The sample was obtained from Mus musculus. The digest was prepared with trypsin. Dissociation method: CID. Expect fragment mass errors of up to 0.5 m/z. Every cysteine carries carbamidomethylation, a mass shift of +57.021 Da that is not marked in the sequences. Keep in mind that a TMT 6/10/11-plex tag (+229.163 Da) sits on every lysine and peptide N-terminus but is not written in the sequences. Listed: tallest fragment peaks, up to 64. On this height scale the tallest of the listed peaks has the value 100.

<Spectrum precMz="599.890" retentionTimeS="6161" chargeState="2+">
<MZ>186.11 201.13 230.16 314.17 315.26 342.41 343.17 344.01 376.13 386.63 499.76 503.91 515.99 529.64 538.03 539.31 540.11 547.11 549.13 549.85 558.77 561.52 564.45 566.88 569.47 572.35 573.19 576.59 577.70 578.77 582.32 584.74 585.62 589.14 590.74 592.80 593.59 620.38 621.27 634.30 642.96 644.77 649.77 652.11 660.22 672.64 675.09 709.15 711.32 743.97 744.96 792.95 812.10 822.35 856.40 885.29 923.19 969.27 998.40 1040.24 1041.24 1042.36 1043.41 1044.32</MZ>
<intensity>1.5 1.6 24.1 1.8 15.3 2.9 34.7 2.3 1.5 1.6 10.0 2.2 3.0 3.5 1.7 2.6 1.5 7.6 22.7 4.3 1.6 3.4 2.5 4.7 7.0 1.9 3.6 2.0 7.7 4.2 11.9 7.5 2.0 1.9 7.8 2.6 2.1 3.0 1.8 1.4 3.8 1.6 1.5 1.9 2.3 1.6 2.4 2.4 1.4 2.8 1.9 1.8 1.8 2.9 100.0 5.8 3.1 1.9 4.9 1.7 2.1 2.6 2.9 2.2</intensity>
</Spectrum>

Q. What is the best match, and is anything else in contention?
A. IPVLGLTTR, probability 98%

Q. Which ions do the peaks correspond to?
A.
547.11,y5
660.22,y6
856.40,y8
343.17,b1
539.31,b3
709.15,b5
822.35,b6
315.26,a1
590.74,precursor-18(2+)

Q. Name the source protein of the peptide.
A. Glutamate receptor ionotropic, NMDA 1 (Grin1, P35438), residues 116 to 124.

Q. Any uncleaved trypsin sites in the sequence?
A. Missed sites: 0.

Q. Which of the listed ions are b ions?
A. b1, b3, b5 and b6.